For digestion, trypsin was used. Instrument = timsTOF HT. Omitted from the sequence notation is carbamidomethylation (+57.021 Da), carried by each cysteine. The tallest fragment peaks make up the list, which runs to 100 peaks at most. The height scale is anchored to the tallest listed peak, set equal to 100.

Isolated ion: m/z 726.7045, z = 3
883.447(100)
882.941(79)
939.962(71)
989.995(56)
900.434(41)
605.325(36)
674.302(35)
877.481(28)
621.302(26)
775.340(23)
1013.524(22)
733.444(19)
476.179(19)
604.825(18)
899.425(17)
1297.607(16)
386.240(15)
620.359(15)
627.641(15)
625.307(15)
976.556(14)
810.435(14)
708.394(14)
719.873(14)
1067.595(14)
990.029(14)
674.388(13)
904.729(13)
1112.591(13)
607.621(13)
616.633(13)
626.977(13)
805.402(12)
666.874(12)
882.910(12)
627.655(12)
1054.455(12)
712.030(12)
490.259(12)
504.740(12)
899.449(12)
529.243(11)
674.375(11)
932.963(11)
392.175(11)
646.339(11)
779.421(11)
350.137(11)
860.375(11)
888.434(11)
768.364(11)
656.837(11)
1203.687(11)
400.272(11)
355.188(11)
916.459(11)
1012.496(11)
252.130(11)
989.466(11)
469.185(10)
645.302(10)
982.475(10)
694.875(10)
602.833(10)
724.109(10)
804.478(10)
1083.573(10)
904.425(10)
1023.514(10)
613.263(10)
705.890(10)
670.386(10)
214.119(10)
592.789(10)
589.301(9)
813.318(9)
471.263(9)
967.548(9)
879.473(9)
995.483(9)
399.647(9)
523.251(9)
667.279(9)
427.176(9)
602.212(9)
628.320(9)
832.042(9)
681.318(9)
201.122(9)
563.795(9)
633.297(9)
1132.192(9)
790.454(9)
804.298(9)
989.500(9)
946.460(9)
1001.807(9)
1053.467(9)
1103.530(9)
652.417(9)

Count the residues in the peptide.
Residues: 19.

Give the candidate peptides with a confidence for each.
SLVNPDDYAHVYALGYPKR
Assignment confidence: very strong

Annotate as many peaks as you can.
- y15^2 isotope, 883.45
- y15^2, 882.94
- y16^2, 939.96
- y6, 733.44
- y5, 620.36
- y16^3, 626.98
- y10, 1203.69
- y3, 400.27
- y7, 804.48
- b8, 904.43
- y8, 967.55
- b2, 201.12
- y17^2, 989.50